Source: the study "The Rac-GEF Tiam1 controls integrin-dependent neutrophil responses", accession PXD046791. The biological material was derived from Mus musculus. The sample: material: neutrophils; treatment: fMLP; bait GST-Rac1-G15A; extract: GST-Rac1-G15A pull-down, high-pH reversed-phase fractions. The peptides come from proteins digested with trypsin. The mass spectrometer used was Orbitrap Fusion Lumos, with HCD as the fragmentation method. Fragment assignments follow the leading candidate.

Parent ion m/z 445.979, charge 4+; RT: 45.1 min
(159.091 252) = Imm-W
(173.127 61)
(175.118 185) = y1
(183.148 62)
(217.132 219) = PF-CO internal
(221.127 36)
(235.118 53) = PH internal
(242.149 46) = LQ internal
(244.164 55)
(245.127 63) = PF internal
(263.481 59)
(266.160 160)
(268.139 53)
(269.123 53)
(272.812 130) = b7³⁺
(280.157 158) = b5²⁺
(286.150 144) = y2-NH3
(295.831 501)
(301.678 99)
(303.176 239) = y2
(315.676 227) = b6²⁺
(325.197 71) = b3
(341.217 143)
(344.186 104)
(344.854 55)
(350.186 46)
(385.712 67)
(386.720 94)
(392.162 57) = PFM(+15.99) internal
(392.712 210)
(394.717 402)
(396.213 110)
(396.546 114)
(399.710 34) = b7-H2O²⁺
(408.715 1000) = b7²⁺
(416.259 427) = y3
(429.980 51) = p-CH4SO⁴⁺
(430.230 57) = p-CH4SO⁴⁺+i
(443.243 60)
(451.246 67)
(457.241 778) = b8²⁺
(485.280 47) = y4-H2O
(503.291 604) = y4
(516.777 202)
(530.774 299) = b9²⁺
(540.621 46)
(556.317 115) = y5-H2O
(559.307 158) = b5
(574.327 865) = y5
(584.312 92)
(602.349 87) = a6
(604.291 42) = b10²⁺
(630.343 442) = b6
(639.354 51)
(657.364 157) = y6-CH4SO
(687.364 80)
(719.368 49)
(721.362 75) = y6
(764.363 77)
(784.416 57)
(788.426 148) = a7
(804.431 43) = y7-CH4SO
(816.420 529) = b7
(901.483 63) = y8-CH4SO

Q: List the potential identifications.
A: PARPHAWPFM(+15.99)ASLQR (prob. 99%)

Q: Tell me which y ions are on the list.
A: y1, y2, y3, y4, y5 and y6.

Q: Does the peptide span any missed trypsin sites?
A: No missed cleavages.

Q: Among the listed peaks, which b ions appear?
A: b3, b5, b6, b7, b8, b9 and b10.